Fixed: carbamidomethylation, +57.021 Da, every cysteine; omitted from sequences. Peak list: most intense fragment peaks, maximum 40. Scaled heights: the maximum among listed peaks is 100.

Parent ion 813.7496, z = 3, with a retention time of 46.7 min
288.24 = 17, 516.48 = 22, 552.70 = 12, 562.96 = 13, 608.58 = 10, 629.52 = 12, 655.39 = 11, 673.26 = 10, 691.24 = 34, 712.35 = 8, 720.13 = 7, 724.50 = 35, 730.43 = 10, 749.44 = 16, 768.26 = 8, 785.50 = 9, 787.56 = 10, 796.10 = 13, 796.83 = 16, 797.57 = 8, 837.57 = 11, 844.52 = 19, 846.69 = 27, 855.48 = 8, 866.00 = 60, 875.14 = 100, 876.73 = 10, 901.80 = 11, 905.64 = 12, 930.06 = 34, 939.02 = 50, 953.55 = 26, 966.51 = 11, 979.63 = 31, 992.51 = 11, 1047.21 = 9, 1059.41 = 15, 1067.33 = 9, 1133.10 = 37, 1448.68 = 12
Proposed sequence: AFSSAVGAGPFPTEEFGGTIDILR
Confidence: very strong
Formula: C111H167N27O35
Calculated monoisotopic mass: 2438.2118 Da
Precursor error: +6.2 ppm
Backbone bonds with an ion: 12 of 23
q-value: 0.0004
Protein's organism: Acetobacterium wieringae
Labelled peaks:
288.24 = 17 "y2", 516.48 = 22 "y4", 552.70 = 12 "unknown", 562.96 = 13 "unknown", 608.58 = 10 "unknown", 629.52 = 12 "y5", 655.39 = 11 "unknown", 673.26 = 10 "b8-H2O", 691.24 = 34 "b8", 712.35 = 8 "unknown", 720.13 = 7 "unknown", 724.50 = 35 "y13^2+", 730.43 = 10 "y6", 749.44 = 16 "unknown", 768.26 = 8 "unknown", 785.50 = 9 "unknown", 787.56 = 10 "y7", 796.10 = 13 "unknown", 796.83 = 16 "unknown", 797.57 = 8 "y14^2+", 837.57 = 11 "y15-H2O^2+", 844.52 = 19 "y8", 846.69 = 27 "y15^2+ or b18-H2O^2+", 855.48 = 8 "b18^2+", 866.00 = 60 "y16-H2O^2+", 875.14 = 100 "y16^2+", 876.73 = 10 "unknown", 901.80 = 11 "unknown", 905.64 = 12 "unknown", 930.06 = 34 "y18-H2O^2+", 939.02 = 50 "y18^2+", 953.55 = 26 "b20-H2O^2+", 966.51 = 11 "unknown", 979.63 = 31 "y19-H2O^2+", 992.51 = 11 "b11", 1047.21 = 9 "unknown", 1059.41 = 15 "unknown", 1067.33 = 9 "unknown", 1133.10 = 37 "b23^2+", 1448.68 = 12 "b15"

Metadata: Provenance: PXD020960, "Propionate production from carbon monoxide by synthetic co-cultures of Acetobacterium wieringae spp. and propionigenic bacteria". Organisms in this study: Acetobacterium wieringae and Anaerotignum neopropionicum DSM 3847. The study asks how a synthetic co-culture of the carboxydotrophic acetogen Acetobacterium wieringae strain JM and the propionigenic Anaerotignum neopropionicum converts carbon monoxide into propionate. Co-cultures grown on CO with acetate were sampled for proteomics at the acetogenic phase (day 4) and at later propionigenic phases (days 11 and 15); gel lanes were cut into slices and measured separately. The sample: strain: Acetobacterium wieringae strain JM + Anaerotignum neopropionicum DSM 3847; material: cell pellet; treatment: carbon monoxide with 20 mM acetate; medium: basal medium with 1 mM formate, 0.1 g/L yeast extract, 20 mM acetate, CO/N2/CO2 (50:30:20) headspace; time: day 4; extract: SDS lysate, in-gel trypsin digest; fraction: gel slice 2. Proteins were cut into peptides with trypsin. Acquired on LTQ Orbitrap with CID. Fragment tolerance: 0.5 m/z.